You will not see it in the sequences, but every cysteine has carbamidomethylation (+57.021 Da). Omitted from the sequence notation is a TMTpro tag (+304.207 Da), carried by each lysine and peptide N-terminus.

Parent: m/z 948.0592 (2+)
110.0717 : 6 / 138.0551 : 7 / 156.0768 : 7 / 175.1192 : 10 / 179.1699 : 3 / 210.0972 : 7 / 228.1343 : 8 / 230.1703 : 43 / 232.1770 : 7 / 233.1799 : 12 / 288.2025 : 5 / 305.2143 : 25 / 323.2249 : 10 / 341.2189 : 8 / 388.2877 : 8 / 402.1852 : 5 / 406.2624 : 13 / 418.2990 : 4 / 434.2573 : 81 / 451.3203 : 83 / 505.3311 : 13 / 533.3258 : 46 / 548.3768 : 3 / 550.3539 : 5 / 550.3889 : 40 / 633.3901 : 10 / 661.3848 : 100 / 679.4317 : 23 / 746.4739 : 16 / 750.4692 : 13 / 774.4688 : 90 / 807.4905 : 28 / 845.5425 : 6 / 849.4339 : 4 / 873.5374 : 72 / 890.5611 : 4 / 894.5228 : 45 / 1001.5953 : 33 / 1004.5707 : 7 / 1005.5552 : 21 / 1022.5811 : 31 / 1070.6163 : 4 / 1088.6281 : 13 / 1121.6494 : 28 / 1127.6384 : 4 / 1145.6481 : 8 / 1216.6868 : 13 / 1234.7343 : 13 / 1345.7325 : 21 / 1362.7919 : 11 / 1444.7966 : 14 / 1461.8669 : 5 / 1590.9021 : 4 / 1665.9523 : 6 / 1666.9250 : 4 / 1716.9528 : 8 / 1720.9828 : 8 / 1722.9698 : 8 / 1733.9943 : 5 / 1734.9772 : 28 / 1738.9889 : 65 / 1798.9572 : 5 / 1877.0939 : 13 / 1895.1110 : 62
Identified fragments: {"451.3203": "y1", "550.3889": "y2", "679.4317": "y3", "750.4692": "y4", "807.4905": "y5", "894.5228": "y6", "1022.5811": "y7", "1121.6494": "y8", "1234.7343": "y9", "1362.7919": "y10", "1461.8669": "y11", "434.2573": "b1", "533.3258": "b2", "661.3848": "b3", "774.4688": "b4", "873.5374": "b5", "1001.5953": "b6", "1088.6281": "b7", "1145.6481": "b8", "1216.6868": "b9", "1345.7325": "b10", "1444.7966": "b11", "1004.5707": "y7-H2O", "1005.5552": "y7-NH3", "1070.6163": "b7-H2O", "1127.6384": "b8-H2O", "406.2624": "a1", "505.3311": "a2", "633.3901": "a3", "746.4739": "a4", "845.5425": "a5", "1895.1110": "precursor", "228.1343": "internal VQ", "341.2189": "internal VQL", "305.2143": "tag ion"}
Sequences that fit:
#1 EVQLVQSGAEVK - 99%
Elemental formula: C71[13C]14H145N17[15N]4O26; Precursor mass error: +0.9 ppm; Intensity explained: 77%; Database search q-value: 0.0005; Cleavage: one end was not made by the enzyme

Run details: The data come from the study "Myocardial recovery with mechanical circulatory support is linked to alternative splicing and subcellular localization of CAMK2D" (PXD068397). Sample from Homo sapiens. The enzyme used for digestion was trypsin. The mass spectrometer used for acquisition was Q Exactive HF-X. The peak lists were processed by MaxQuant, which moves fragments of known charge to their 1+ m/z.